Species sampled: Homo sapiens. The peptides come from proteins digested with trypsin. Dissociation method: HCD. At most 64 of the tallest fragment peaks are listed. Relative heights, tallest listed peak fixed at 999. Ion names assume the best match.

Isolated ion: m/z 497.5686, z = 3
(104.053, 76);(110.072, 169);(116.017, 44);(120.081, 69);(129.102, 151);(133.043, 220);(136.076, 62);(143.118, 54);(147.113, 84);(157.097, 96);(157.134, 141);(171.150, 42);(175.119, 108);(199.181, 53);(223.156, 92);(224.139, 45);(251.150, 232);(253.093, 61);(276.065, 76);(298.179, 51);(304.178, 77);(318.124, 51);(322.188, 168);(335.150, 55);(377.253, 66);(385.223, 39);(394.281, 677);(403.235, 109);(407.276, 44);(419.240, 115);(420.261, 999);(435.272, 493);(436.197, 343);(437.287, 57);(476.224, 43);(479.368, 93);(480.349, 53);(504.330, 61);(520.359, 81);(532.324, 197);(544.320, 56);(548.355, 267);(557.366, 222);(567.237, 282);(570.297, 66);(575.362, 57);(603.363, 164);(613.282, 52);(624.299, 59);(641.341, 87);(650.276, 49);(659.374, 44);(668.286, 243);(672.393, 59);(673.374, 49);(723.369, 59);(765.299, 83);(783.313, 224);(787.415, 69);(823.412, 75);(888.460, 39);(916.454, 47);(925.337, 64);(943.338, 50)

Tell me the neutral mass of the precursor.
Taking the proton mass 1.00728 off the m/z and then multiplying by 3 gives 1489.684 Da.

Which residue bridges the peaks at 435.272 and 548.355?
Taking the difference yields 113.083, in agreement with leucine or isoleucine (L/I), residue mass 113.084.

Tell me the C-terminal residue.
Residue: arginine (R).

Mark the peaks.
104.053 (Imm-M); 110.072 (Imm-H); 133.043 (Imm-C(cam)); 175.119 (y1); 223.156 (a2); 251.150 (b2); 304.178 (b3-H2O); 318.124 (y2-NH3); 322.188 (b3); 335.150 (y2); 407.276 (a4); 435.272 (b4); 436.197 (y3); 520.359 (a5); 548.355 (b5); 567.237 (y4); 650.276 (y5-H2O); 668.286 (y5); 765.299 (y6-H2O); 783.313 (y6); 823.412 (b7); 925.337 (y7-H2O); 943.338 (y7)

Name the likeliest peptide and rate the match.
#1 HLALLC[+57.0215]DTMTC[+57.0215]R, probability 99%

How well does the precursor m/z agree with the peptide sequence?
Calc. m/z 497.5686, error 0.0 ppm.

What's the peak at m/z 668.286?
For m/z 668.286, the assignment is y5: the last 5 residues (TMTCR), charge 1+.